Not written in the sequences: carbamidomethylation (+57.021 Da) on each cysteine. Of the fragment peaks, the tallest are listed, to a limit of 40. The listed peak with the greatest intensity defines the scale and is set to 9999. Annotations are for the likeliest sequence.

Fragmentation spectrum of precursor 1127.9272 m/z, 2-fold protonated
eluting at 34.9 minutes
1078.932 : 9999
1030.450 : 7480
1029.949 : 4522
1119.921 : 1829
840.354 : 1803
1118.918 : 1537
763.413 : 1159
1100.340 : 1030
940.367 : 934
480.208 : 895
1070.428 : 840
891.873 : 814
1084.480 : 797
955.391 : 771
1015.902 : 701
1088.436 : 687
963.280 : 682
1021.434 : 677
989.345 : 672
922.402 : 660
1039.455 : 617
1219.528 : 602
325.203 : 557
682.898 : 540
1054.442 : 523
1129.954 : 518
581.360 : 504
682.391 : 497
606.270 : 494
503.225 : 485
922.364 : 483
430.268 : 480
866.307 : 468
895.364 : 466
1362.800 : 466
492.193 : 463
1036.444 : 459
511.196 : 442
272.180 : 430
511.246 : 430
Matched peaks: 480.21 [y4], 840.35 [y7 +SCI], 955.39 [y8 +D], 1054.44 [y9 +V], 963.28 [b7], 1100.34 [b8 +H], 989.35 [b16++], 1036.44 [y9-H2O], 492.19 [b4-H3PO4], 940.37 [b16-H3PO4++], 1078.93 [precursor-H3PO4++], 1118.92 [precursor-H2O++]
Putative peptide: RVS(+79.97)S(+79.97)DEEHTVDSCISDMK 99%
Modified residues: phosphorylation on S3 and phosphorylation on S4
Mass error: +3.5 ppm
Intensity explained: 41%
Cleavages seen: 7 of 17
Protein's organism: Homo sapiens
Residues whose order the peaks leave open: R1-E7, S12-I14, S15-D16, M17-K18

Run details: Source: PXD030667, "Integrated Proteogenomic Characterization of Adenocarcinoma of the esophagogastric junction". Source organism: Homo sapiens. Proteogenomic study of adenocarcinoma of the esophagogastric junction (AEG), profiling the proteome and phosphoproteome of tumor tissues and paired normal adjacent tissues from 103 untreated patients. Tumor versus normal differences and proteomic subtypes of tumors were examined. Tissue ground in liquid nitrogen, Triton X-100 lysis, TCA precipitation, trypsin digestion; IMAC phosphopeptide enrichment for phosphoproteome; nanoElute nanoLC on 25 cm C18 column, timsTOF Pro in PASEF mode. Digestion was done with trypsin.